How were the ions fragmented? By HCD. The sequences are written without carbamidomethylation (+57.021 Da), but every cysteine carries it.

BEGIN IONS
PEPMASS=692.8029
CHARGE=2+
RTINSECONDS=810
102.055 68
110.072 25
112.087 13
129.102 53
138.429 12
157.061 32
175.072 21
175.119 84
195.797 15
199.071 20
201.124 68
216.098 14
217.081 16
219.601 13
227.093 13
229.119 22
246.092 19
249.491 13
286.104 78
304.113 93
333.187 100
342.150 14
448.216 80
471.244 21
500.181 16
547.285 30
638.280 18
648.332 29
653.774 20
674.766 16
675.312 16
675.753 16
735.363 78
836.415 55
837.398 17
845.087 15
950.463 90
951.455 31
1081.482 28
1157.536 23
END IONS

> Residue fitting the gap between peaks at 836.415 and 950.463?
Delta = 114.048; match: asparagine (N) (residue mass 114.043).

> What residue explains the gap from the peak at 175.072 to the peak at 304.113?
Taking the difference yields 129.041, in agreement with glutamate (E), residue mass 129.043.

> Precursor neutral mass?
Neutral mass = 2 × (m/z − 1.00728) = 1383.591 Da.

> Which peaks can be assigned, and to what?
y1: 175.12
y3: 333.19
y4: 448.22
y5: 547.29
y6: 648.33
y7: 735.36
y8: 836.42
y9: 950.46
b2: 175.07
b3: 304.11
b2-H2O: 157.06
b3-H2O: 286.10
internal SE-H2O: 199.07
internal TV: 201.12
internal NT: 216.10
internal SE: 217.08
internal MN: 246.09
imm E: 102.06
imm R-NH3: 112.09

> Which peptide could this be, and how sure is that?
SSEMNTSTVN[Deamidated]SAR
Match confidence: very high
Runners-up: none found

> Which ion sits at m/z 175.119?
You are looking at y1 at m/z 175.119, which corresponds to the last residue (R), charge 1+.

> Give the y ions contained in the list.
y1, y3, y4, y5, y6, y7, y8 and y9.

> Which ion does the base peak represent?
m/z 333.187 represents y3, namely the last 3 residues (SAR), charge 1+.